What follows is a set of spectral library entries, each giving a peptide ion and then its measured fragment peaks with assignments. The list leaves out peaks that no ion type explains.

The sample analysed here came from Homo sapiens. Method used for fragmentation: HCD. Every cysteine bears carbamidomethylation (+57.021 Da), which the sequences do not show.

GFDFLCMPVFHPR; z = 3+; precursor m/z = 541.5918
Peak: 752.419, Intensity: 100 "y6"
Peak: 177.102, Intensity: 65 "a2"
Peak: 120.081, Intensity: 53 "immonium F"
Peak: 1043.495, Intensity: 23 "y8"
Peak: 263.102, Intensity: 22 "internal-FD"
Peak: 883.459, Intensity: 21 "y7"
Peak: 205.097, Intensity: 20 "b2"
Peak: 235.107, Intensity: 19 "internal-FD-CO"
Peak: 320.124, Intensity: 17 "b3"
Peak: 556.299, Intensity: 16 "y4"
Peak: 246.127, Intensity: 16 "internal-LC-CO"
Peak: 274.122, Intensity: 15 "internal-LC"
Peak: 272.171, Intensity: 14 "y2"
Peak: 376.714, Intensity: 14 "y6^2"
Peak: 233.164, Intensity: 10 "internal-FL-CO"
Peak: 133.043, Intensity: 9 "immonium C(cam)"
Peak: 409.229, Intensity: 9 "y3"
Peak: 421.190, Intensity: 9 "internal-FLC"
Peak: 655.368, Intensity: 8 "y5"
Peak: 264.083, Intensity: 8 "internal-CM-CO"
Peak: 376.187, Intensity: 5 "internal-DFL"
Peak: 344.197, Intensity: 5 "internal-PVF"
Peak: 175.119, Intensity: 5 "y1"
Peak: 292.078, Intensity: 5 "internal-CM"
Peak: 522.249, Intensity: 4 "y8^2"
Peak: 169.134, Intensity: 4 "internal-PV-CO"
Peak: 735.391, Intensity: 3 "y6-NH3"
Peak: 229.100, Intensity: 3 "internal-MP"
Peak: 261.160, Intensity: 3 "internal-FL"
Peak: 197.129, Intensity: 2 "internal-PV"
Confidence: 99%

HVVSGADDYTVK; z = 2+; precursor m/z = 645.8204
Peak: 209.140, Intensity: 100 "a2"
Peak: 237.135, Intensity: 86 "b2"
Peak: 1054.505, Intensity: 67 "y10"
Peak: 110.072, Intensity: 58 "immonium H"
Peak: 955.437, Intensity: 24 "y9"
Peak: 318.192, Intensity: 20 "b3-H2O"
Peak: 147.113, Intensity: 14 "y1"
Peak: 781.343, Intensity: 13 "b8"
Peak: 129.102, Intensity: 12 "y1-H2O"
Peak: 336.203, Intensity: 12 "b3"
Peak: 136.076, Intensity: 11 "immonium Y"
Peak: 1153.568, Intensity: 11 "y11"
Peak: 510.295, Intensity: 9 "y4"
Peak: 347.229, Intensity: 9 "y3"
Peak: 868.401, Intensity: 8 "y8"
Peak: 246.182, Intensity: 8 "y2"
Peak: 625.321, Intensity: 7 "y5"
Peak: 1027.448, Intensity: 7 "b10-H2O"
Peak: 130.087, Intensity: 6 "y1-NH3"
Peak: 944.407, Intensity: 5 "b9"
Peak: 1045.453, Intensity: 4 "b10"
Peak: 514.227, Intensity: 4 "b10-H2O^2"
Peak: 636.813, Intensity: 4 "p-H2O^2"
Peak: 423.236, Intensity: 4 "b4"
Peak: 1036.489, Intensity: 4 "y10-H2O"
Confidence: 99%